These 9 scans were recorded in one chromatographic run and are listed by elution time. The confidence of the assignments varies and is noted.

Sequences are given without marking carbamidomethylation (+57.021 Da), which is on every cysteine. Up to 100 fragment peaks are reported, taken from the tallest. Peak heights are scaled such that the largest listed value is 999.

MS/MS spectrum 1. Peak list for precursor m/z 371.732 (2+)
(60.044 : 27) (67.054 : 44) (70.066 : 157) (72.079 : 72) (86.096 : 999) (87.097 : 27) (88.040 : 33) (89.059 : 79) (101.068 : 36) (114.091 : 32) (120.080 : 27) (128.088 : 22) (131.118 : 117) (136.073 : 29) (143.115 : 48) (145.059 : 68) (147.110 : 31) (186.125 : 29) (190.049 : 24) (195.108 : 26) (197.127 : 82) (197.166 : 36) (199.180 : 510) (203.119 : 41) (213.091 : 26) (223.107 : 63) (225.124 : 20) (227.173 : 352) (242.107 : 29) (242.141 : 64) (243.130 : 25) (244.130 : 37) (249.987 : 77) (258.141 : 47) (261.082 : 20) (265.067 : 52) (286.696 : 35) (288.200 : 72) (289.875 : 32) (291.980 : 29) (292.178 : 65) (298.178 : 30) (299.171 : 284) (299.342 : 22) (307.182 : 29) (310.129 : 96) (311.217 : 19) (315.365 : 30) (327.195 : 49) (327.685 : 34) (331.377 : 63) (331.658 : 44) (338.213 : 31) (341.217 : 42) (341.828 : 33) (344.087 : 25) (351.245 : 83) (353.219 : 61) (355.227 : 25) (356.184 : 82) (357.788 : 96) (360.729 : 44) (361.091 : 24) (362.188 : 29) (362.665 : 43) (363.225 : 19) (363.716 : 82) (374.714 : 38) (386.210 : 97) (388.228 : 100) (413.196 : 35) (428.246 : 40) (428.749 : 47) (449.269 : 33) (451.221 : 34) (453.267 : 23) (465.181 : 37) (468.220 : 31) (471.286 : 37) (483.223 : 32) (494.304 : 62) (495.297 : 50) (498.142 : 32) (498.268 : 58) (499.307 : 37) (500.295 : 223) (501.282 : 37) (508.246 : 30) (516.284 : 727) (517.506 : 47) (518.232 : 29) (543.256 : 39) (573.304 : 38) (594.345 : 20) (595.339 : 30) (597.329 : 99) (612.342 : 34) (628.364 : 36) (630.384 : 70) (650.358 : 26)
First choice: IISSPPK picked at isotope +1, 30%
Precursor neutral mass: 741.449 Da (M+1 peak)
Marked peaks:
86.096  imm. L/I
199.180  a2
227.173  b2
70.066  imm. P
258.141  y5++
341.217  y3
428.246  y4
628.364  y6
147.110  y1
595.339  b6
60.044  imm. S

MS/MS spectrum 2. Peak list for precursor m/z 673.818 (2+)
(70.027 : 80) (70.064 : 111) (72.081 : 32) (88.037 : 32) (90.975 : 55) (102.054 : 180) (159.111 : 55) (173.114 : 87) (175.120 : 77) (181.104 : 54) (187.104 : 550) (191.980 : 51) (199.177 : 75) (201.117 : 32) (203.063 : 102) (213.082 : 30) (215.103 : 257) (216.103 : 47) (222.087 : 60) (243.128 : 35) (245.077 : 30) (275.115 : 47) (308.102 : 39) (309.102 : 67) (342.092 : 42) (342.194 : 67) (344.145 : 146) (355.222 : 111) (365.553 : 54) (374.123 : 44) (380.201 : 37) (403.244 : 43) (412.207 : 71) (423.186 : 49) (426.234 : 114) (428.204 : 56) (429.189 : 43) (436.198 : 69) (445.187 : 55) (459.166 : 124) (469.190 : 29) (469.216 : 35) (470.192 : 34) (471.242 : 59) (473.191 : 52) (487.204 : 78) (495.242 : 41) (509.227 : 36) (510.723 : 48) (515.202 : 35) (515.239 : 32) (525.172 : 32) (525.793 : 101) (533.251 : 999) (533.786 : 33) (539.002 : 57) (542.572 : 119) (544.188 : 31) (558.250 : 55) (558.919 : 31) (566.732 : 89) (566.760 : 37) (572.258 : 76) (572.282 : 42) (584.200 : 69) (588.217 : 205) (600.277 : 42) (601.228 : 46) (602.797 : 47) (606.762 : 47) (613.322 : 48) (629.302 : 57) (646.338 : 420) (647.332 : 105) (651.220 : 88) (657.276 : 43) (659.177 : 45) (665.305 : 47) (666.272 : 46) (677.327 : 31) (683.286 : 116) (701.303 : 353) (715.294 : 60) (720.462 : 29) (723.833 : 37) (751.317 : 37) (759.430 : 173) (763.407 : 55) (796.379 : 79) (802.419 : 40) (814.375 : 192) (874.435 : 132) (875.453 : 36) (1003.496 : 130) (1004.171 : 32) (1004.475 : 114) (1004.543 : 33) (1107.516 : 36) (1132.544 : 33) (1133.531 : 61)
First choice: not identified
Precursor neutral mass: 1345.621 Da

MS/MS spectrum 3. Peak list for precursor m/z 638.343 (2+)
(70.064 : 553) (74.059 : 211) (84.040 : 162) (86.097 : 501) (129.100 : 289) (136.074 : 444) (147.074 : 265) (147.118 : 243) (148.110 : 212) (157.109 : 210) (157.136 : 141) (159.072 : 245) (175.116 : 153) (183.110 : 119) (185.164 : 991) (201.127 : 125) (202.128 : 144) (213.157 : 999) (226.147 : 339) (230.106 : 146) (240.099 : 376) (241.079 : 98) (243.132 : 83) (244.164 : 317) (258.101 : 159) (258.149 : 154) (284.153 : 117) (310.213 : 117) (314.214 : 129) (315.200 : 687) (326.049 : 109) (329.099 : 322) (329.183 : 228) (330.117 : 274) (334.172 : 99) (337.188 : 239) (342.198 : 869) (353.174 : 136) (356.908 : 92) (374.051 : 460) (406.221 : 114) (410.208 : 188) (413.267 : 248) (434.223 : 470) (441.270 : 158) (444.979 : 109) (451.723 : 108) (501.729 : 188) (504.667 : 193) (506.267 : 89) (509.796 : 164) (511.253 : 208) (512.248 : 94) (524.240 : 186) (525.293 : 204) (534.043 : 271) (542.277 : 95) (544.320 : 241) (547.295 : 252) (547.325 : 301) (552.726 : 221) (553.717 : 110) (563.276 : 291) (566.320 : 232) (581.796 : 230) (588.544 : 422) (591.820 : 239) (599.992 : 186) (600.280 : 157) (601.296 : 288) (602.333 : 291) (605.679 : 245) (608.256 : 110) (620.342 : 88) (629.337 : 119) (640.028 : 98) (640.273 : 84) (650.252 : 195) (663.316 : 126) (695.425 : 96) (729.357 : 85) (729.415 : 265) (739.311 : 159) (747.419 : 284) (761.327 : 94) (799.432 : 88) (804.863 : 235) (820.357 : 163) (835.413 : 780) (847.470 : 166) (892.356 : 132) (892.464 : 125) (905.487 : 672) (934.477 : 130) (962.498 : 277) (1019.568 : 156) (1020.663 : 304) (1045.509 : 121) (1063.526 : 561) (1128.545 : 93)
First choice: LVEVYQ(deam)EVAPK, 95%
Precursor neutral mass: 1274.671 Da
Marked peaks:
213.157  b2
185.164  a2
342.198  b3
835.413  y7
315.200  y3
1063.526  y9
70.064  imm. P
86.097  imm. L/I
136.074  imm. Y
244.164  y2
129.100  y1-H2O
581.796  y10++
525.293  y5-H2O
441.270  b4
934.477  y8
1045.509  y9-H2O
629.337  prec-H2O++

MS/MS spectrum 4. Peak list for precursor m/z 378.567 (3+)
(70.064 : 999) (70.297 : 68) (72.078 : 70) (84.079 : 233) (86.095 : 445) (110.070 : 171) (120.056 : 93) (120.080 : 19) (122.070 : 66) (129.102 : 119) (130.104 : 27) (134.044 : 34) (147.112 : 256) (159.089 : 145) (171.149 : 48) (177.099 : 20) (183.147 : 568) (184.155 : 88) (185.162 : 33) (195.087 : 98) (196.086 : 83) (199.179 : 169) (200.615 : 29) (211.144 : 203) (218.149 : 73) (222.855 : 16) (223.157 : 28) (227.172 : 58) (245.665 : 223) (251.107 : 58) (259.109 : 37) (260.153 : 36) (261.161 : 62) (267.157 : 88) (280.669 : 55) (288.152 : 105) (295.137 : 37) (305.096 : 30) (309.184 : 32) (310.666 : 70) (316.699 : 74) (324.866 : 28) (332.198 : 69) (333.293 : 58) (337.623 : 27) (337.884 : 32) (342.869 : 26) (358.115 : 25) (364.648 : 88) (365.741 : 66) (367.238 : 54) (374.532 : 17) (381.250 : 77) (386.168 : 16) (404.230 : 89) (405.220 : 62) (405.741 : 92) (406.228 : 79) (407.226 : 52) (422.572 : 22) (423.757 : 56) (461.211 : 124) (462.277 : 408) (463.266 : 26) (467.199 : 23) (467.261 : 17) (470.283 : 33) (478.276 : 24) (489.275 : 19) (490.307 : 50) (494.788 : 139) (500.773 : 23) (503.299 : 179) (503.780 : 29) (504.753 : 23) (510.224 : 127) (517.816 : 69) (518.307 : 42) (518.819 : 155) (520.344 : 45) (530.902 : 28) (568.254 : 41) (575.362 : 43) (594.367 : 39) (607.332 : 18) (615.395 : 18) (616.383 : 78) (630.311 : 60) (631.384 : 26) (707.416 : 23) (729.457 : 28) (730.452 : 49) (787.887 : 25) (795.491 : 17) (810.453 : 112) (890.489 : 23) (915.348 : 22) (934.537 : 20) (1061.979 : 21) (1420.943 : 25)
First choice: PIIGHLVWAK, 99%
Precursor neutral mass: 1132.679 Da
Marked peaks:
70.064  imm. P
183.147  a2
86.095  imm. L/I
462.277  y8++
147.112  y1
211.144  b2
503.299  y4
110.070  imm. H
518.819  y9++
159.089  imm. W
129.102  y1-H2O
810.453  y7
195.087  internal GH
405.741  y7++
404.230  y3
616.383  y5
381.250  b4
218.149  y2
72.078  imm. V
365.741  b7++
730.452  b7
518.307  b5
130.104  y1-H2O isotope
631.384  b6

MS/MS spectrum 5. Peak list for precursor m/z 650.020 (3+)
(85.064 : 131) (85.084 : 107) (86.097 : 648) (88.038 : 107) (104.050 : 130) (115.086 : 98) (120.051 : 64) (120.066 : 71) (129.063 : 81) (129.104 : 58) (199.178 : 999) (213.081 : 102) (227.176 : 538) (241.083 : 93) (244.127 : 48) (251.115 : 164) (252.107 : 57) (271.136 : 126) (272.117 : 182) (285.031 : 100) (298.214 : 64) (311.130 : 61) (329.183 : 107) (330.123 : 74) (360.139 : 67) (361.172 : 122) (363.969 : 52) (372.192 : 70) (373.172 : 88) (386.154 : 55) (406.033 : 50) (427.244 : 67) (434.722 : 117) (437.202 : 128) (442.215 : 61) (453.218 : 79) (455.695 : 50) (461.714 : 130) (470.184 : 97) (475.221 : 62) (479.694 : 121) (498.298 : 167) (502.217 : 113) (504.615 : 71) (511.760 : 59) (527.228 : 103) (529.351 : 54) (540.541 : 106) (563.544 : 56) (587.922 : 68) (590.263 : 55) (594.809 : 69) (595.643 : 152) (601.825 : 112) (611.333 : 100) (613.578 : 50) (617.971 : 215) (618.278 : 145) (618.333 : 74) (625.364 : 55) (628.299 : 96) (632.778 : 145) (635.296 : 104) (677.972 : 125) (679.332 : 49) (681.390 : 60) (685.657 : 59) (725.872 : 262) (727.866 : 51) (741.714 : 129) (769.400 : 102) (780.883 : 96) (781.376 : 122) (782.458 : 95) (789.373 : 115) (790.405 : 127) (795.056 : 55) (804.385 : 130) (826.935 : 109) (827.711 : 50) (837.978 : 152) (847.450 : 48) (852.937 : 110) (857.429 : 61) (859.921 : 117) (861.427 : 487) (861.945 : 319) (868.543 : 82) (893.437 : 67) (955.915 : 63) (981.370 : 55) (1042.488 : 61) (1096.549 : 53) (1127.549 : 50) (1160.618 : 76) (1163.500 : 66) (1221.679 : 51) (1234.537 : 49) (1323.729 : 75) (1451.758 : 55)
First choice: unknown
Precursor neutral mass: 1947.038 Da

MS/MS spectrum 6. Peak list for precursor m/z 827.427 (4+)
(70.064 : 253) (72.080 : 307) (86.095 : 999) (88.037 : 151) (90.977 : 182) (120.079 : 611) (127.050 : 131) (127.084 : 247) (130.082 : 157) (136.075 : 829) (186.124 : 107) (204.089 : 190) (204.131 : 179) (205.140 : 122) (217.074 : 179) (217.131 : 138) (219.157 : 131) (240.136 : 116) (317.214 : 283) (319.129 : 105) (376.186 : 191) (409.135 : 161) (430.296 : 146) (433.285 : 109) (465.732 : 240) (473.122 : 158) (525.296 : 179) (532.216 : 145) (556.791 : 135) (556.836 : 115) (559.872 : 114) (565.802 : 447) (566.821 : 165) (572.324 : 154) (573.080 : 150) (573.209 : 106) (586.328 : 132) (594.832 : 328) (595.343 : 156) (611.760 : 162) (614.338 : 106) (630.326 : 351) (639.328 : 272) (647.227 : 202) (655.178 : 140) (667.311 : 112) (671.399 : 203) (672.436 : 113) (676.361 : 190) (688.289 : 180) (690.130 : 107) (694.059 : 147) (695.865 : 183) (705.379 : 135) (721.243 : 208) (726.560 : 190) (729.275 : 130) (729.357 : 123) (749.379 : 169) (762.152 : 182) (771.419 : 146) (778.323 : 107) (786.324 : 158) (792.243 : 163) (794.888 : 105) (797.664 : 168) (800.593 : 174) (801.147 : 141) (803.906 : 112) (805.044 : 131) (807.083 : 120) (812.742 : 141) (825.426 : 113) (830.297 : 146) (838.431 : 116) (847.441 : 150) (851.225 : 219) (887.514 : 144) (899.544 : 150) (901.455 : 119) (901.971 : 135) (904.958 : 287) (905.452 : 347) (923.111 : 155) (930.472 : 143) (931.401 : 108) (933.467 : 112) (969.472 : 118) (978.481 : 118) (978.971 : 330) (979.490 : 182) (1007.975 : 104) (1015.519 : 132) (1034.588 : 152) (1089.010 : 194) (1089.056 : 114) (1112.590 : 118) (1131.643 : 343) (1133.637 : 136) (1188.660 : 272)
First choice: LIHHAVDSGVTFLDTSDFYGPFTNEILLGK, 75%
Precursor neutral mass: 3305.679 Da
Marked peaks:
86.095  imm. L/I
136.075  imm. Y
120.079  imm. F
565.802  b11++
630.326  b12-H2O++
905.452  b17++ isotope
1131.643  y10
594.832  y11++
72.080  imm. V
904.958  b17++
317.214  y3
639.328  b12++
1188.660  y11
70.064  imm. P
671.399  b6
376.186  internal FLD
676.361  y12++
695.865  b13++
204.131  y2
572.324  b5
1034.588  y9
847.441  b16++
430.296  y4
887.514  y8
930.472  b9
556.791  b11-H2O++
1015.519  y18++
586.328  y11-NH3++
901.455  y16++
1112.590  b11-H2O
969.472  b18-H2O++
978.481  b18++
838.431  b16-H2O++
1089.056  y19++
672.436  y6
803.906  b15++
186.124  y2-H2O

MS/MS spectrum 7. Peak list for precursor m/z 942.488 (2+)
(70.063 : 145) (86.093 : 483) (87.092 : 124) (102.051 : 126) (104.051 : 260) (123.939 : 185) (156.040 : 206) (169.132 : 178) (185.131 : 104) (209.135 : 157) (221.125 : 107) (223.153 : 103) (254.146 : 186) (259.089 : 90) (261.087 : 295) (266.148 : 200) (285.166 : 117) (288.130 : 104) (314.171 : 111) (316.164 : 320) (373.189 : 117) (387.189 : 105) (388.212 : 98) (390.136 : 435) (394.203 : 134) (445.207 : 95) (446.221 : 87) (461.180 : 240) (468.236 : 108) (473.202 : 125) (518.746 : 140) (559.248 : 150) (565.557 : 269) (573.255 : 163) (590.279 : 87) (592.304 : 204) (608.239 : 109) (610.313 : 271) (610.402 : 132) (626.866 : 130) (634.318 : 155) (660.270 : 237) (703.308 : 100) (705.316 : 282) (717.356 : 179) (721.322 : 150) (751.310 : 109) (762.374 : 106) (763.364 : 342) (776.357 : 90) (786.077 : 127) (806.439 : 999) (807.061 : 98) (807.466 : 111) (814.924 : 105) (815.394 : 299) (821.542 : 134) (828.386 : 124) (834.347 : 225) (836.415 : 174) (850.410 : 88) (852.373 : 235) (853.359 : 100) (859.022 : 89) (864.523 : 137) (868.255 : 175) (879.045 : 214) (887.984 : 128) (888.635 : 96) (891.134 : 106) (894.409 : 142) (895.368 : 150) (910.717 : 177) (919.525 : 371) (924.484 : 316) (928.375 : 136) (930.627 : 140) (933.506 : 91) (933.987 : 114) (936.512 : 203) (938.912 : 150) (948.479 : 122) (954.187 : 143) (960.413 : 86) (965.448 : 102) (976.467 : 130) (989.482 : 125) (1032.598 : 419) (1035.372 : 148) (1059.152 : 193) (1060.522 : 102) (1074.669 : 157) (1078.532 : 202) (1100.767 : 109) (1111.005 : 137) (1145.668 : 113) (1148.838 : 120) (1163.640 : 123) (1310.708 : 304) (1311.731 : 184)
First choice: LAMQ(deam)EFMILPVGASTFK, 99%
Precursor neutral mass: 1882.961 Da
Marked peaks:
806.439  y8
1032.598  y10
919.525  y9
316.164  b3
1310.708  y12
610.313  y6
104.051  imm. M
852.373  b7
834.347  b7-H2O
592.304  y6-H2O
1078.532  b9
721.322  b6
70.063  imm. P
1163.640  y11
933.987  prec-NH3++
185.131  b2
1060.522  b9-H2O
965.448  b8
703.308  b6-H2O
445.207  b4
850.410  y15++

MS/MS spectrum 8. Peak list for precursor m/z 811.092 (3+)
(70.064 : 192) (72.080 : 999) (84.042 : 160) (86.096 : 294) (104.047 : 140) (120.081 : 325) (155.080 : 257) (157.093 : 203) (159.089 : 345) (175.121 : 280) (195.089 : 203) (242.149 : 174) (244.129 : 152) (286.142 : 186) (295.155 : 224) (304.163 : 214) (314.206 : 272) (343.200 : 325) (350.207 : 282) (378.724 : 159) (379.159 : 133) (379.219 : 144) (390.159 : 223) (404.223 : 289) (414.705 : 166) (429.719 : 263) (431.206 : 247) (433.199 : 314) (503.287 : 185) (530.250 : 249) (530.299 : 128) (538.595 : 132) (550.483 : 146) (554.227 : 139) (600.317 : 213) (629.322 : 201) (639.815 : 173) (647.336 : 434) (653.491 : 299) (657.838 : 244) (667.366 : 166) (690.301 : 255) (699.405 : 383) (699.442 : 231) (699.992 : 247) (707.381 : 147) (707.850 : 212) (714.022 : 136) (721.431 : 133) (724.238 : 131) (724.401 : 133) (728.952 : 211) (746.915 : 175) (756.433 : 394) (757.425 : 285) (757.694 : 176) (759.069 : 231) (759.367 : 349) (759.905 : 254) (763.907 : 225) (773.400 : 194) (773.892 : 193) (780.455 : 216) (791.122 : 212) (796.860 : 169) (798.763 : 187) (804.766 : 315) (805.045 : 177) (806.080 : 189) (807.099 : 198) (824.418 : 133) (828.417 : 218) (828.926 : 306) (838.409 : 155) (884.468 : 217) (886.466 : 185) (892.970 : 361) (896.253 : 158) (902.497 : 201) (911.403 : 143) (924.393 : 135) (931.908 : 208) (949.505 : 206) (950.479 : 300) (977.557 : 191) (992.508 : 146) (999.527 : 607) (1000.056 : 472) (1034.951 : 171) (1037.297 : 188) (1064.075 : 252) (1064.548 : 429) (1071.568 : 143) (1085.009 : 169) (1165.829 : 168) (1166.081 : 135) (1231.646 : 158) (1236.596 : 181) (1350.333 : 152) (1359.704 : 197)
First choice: VGFETLQ(deam)ELVDKWEGPVVAASR, 80% / VGFETLQELVDKWEGPVVAASR picked at isotope +1, 5%
Deamidation and a 13C precursor both add about 1 Da.
Precursor neutral mass: 2430.254 Da
Marked peaks (first sequence):
72.080  imm. V
647.336  b6
1064.548  y19++
756.433  y8
699.405  y7
892.970  y16++
759.367  b7-NH3
159.089  imm. W
120.081  imm. F
86.096  imm. L/I
404.223  y4
350.207  y7++
175.121  y1
657.838  y12++
763.907  y14++
304.163  b3
949.505  y17++
629.322  b6-H2O
773.892  b13++
70.064  imm. P
503.287  y5
242.149  internal VAA
378.724  y8++
838.409  b14++
707.381  y13++
1071.568  y10

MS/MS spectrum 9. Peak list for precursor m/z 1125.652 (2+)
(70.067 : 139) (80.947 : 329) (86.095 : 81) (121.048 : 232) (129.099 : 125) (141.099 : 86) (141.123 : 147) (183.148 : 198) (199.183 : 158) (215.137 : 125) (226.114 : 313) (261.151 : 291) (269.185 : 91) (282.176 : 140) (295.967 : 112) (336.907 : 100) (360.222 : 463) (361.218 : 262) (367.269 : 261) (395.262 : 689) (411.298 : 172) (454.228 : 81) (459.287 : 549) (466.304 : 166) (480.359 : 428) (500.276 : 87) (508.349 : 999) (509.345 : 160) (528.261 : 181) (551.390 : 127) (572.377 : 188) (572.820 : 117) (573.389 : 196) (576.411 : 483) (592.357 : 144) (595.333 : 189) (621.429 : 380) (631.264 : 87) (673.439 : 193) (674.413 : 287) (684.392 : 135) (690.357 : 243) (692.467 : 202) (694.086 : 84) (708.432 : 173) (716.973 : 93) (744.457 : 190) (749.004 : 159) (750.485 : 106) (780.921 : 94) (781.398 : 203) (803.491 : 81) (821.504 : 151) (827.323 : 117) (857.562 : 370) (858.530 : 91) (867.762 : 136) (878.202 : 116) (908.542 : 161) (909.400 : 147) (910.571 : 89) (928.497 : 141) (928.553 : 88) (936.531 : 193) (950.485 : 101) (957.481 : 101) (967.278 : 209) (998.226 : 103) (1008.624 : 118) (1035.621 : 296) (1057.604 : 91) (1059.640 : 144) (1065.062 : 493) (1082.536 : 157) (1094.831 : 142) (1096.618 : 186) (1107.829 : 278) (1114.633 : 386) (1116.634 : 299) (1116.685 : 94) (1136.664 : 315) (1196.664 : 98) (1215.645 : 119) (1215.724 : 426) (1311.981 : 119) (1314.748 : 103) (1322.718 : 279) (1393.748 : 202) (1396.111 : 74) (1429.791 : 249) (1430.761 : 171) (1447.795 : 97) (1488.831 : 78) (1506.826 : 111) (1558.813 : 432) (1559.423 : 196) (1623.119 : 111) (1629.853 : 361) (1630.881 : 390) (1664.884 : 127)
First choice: unidentified
Precursor neutral mass: 2249.289 Da

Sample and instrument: Species sampled: Morus alba. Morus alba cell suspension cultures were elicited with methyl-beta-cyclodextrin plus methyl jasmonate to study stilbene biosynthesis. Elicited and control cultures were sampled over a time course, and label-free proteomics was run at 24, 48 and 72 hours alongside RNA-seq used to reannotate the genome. Sample details: material: suspension culture cells; extract: total protein, phenol extraction, tryptic digest; time: 24 h. Protein cleavage by trypsin. Setup: 6550 iFunnel Q-TOF LC/MS, CID.